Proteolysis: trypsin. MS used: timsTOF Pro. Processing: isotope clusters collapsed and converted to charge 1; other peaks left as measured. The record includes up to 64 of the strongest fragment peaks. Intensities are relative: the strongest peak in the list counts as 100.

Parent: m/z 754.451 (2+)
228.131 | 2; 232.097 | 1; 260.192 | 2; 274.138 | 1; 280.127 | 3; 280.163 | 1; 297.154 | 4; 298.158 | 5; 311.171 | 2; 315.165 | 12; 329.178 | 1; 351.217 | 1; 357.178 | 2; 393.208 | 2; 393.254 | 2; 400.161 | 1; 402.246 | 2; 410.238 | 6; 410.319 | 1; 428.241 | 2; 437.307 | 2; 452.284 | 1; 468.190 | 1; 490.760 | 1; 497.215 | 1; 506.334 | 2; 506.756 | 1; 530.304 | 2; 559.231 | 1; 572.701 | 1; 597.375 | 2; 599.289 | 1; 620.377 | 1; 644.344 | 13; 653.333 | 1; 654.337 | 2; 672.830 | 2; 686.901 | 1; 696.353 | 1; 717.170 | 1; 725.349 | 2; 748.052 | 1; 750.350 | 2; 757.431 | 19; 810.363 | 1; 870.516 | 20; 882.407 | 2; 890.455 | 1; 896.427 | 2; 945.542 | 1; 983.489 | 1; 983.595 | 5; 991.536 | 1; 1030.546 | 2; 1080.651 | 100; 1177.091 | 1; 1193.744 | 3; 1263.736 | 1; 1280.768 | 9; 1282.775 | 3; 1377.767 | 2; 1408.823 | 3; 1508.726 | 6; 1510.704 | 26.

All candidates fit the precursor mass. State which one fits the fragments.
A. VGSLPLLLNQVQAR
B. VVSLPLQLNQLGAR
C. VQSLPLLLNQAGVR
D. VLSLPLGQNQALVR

It's C: VQSLPLLLNQAGVR.

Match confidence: very high
Peak assignments:
228.131  b2
297.154  b3-H2O
315.165  b3
402.246  y4
410.238  b4-H2O
530.304  y5
597.375  y11^2
620.377  b6-H2O
644.344  y6
757.431  y7
870.516  y8
983.595  y9
1080.651  y10
1193.744  y11
1263.736  y12-NH3
1280.768  y12
1408.823  y13